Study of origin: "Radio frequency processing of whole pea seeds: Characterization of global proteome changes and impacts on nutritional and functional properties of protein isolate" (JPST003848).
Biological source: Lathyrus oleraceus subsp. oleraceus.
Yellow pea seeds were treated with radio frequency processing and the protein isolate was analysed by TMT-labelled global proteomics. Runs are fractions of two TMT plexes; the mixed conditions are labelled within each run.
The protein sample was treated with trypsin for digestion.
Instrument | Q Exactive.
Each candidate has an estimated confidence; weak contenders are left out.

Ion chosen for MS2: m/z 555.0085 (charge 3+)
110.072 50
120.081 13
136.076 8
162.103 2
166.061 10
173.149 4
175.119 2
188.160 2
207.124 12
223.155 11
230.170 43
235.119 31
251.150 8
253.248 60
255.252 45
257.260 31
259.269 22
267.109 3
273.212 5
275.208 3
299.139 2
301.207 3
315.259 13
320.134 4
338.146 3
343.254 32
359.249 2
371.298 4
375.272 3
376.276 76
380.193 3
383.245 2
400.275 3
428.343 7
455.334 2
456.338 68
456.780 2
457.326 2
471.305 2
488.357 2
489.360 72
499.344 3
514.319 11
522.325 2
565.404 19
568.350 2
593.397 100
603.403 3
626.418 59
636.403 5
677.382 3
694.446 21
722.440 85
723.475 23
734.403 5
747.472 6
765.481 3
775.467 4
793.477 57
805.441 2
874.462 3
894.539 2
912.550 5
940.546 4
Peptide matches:
1) (+229.16)-LIHEAFPHIK(+229.16) (very high, 99%)
Modifications: a TMT 6/10/11-plex tag on the N-terminus and a TMT 6/10/11-plex tag on K10
Molecular formula: C74[13C]8H129N17[15N]2O17
Theoretical neutral mass: 1662.0023 Da
Error: +0.8 ppm
Backbone bonds with an ion: 9 of 9
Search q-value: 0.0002
Observed mass: 1662.004 Da
Residues the ladder does not order: none
Assigned peaks:
ion	m/z
imm(H)	110.072
imm(F)	120.081
internal-PH-CO	207.124
internal-IH-CO	223.155
whole tag	230.170
internal-PH	235.119
internal-IH	251.150
internal-HE	267.109
a1	315.259
internal-HEA-H2O	320.134
internal-HEA	338.146
b1	343.254
y1-NH3	359.249
y1	376.276
internal-IHE	380.193
a2	428.343
b2	456.338
y2	489.360
a3	565.404
b3	593.397
y3	626.418
a4	694.446
b4	722.440
y4	723.475
a5	765.481
b5-H2O	775.467
b5	793.477
a6	912.550
b6	940.546